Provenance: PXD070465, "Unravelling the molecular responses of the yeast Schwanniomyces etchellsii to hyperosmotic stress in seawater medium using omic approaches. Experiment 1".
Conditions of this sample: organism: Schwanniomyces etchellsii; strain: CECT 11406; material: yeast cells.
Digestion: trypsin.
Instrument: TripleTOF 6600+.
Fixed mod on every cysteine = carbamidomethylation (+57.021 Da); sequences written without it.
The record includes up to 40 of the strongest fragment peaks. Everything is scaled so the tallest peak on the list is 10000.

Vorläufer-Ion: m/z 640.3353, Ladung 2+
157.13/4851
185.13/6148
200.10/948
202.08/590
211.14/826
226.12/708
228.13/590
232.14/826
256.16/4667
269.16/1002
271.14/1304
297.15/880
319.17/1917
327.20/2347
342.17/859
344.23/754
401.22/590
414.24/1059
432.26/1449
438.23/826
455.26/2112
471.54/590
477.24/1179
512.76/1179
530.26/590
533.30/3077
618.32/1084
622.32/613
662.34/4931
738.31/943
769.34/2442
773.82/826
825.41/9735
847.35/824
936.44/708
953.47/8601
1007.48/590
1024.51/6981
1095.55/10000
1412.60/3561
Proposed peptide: ALAAQYETISGR [firm, 99%]
Molecular formula: C55H90N16O19 | Mass error: -0.6 ppm | Intensity explained: 82% | Bond coverage: 9 of 11 | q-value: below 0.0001 | Measured neutral mass: 1278.656 Da
Ions assigned:
157.13  a2
185.13  b2
200.10  internal-AQ
232.14  y2
256.16  b3
271.14  internal-AAQ
319.17  y3
327.20  b4
414.24  y4-H2O
432.26  y4
438.23  b5-NH3
455.26  b5
477.24  y8^2
512.76  y9^2
533.30  y5
618.32  b6
662.34  y6
825.41  y7
936.44  y8-NH3
953.47  y8
1007.48  y9-NH3
1024.51  y9
1095.55  y10